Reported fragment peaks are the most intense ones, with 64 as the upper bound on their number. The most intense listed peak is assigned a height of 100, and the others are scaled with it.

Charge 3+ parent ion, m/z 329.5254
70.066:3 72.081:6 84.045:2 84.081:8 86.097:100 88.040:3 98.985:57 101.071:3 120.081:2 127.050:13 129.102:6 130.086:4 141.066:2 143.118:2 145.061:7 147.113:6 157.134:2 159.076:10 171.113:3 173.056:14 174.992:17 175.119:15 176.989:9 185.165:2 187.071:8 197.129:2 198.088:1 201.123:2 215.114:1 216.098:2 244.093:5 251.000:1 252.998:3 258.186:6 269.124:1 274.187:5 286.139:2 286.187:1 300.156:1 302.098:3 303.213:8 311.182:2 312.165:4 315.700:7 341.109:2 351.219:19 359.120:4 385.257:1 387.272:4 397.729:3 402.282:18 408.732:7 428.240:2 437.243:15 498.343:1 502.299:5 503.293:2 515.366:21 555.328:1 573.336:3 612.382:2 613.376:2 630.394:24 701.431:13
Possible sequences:
#1 LGDADLVRK: secure, 99%
Modifications: none | Molecular formula: C42H75N13O14 | Calculated mass: 985.5556 Da | Error: -1.3 ppm | Share of listed intensity explained: 66% | Bond coverage: 8 of 8 | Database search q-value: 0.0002 | Species: Segatella baroniae | Residues the ladder does not order: none
Peak identities:
86.10,Imm-L/I
630.39,y5
515.37,y4
351.22,y6^2+
402.28,y3
437.24,y8^2+
173.06,GD internal
701.43,y6
159.08,DA-28 internal
84.08,Imm-K-17
303.21,y2
187.07,DA internal
145.06,GD-28 internal
408.73,y7^2+
315.70,y5^2+
258.19,y4^2+
72.08,Imm-V
129.10,y1-18
147.11,y1
244.09,GDA internal
359.12,GDAD internal
130.09,y1-17
88.04,Imm-D
171.11,b2
302.10,DAD internal
143.12,a2
428.24,y8-18^2+
286.14,b3
612.38,y5-18
286.19,y2-17
385.26,y3-17
498.34,y4-17
300.16,ADL internal

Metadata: The sample is from Segatella baroniae B14. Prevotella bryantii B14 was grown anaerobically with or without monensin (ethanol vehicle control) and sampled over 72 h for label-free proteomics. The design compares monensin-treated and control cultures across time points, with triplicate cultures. The sample: strain: B14; material: cells; medium: M2-B. Protease: trypsin. Spectra were recorded on Q Exactive HF using HCD fragmentation.